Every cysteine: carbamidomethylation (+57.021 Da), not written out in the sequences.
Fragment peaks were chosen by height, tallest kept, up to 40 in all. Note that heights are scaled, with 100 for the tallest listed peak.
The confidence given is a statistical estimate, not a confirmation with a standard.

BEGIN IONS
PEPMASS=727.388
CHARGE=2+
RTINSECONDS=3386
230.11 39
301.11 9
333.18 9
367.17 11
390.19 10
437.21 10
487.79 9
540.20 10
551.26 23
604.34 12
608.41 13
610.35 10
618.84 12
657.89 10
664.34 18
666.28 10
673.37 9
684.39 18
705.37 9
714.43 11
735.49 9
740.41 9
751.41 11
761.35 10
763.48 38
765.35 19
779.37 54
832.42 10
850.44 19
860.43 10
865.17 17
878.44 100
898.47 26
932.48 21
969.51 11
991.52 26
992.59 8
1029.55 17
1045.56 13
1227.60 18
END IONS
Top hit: IIEEAFFLATSGR (0.85)
Formula: C67H104N16O20 | Bond coverage: 5 of 12 | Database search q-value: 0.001 | Measured neutral mass: 1452.761 Da | Order not fixed by the main ion series: L8-R13
Explained peaks: {"604.34": "y6", "751.41": "y7 +F", "898.47": "y8 +F", "969.51": "y9 +A", "1227.60": "y11 +EE", "850.44": "b7", "832.42": "b7-H2O"}

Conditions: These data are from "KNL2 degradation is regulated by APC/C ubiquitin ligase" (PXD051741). The sample material stems from Arabidopsis thaliana. The sample: extract: IgG bead affinity purification, in-gel tryptic digest. Proteins were proteolysed with trypsin. Analysis was carried out on maXis.